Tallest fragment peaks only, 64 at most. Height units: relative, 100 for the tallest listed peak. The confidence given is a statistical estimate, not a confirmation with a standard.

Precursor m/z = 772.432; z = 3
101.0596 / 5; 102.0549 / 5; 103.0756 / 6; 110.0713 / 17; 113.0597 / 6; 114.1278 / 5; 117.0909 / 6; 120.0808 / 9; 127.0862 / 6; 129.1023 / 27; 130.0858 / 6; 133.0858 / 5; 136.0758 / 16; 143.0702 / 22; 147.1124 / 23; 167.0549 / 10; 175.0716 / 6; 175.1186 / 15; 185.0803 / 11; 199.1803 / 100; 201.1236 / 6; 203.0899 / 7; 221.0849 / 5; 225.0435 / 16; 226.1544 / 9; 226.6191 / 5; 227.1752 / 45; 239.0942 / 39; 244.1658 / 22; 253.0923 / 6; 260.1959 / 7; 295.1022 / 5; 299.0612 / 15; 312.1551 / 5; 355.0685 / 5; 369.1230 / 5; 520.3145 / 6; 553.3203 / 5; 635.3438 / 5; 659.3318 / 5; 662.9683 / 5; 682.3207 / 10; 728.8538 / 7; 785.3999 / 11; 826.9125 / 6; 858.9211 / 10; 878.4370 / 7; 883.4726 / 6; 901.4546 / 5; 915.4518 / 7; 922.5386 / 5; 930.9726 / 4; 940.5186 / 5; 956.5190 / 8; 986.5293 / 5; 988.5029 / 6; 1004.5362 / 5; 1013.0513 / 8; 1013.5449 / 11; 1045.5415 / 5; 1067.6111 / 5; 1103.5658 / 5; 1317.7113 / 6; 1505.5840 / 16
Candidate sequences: {"LIISELRNQYVTLHDM[Oxidation]ILK": "90%"}
Theoretical neutral mass: 2314.2719 Da; Intensity explained: 41%; Protein: Proteasome activator complex subunit 3 (Psme3, P61290); Protein positions: 219-237; Taxon: Mus musculus; Order not fixed by the main ion series: S4-Q9, Y10-V11, T12-H14, M16-I17
Ion assignments:
* 102.0549 = imm(E)
* 110.0713 = imm(H)
* 129.1023 = y1-H2O
* 130.0858 = y1-NH3
* 136.0758 = imm(Y)
* 147.1124 = y1
* 199.1803 = a2
* 227.1752 = b2
* 260.1959 = y2
* 520.3145 = y4
* 635.3438 = y5
* 922.5386 = b8-NH3
* 956.5190 = y16-CH4SO^2+
* 986.5293 = y8
* 988.5029 = y16^2+
* 1067.6111 = b9

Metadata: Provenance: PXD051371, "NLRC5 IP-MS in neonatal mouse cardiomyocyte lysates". Sample from Mus musculus. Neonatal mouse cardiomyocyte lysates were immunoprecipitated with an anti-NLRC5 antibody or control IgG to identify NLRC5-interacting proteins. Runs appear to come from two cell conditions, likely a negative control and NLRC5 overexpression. Digestion of the proteins employed trypsin. Tandem mass spectra were obtained on Q Exactive HF by means of HCD fragmentation.